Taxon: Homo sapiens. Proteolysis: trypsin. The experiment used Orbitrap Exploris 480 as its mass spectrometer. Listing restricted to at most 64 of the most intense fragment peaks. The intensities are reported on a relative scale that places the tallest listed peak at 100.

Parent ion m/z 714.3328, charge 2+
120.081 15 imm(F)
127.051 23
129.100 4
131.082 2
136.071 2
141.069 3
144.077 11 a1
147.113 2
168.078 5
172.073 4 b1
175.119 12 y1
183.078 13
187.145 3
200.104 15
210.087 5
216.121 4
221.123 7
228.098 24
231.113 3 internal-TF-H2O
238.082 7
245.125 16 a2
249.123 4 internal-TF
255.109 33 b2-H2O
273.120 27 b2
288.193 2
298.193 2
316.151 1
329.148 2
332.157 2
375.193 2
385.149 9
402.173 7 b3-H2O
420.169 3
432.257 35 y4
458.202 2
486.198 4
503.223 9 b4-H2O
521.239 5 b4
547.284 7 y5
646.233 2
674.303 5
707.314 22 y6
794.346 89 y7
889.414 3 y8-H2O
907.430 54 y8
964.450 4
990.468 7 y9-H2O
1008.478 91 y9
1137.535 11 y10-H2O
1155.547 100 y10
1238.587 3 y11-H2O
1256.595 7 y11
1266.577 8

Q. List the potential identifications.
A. (cam)-NTFTLSC(cam)DGSLR
Reliability: high, 85%
Runners-up: other, very low, 15%

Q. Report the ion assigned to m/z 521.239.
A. It is b4 at m/z 521.239: the first 4 residues (NTFT), charge 1+.

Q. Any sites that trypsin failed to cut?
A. No missed cleavages.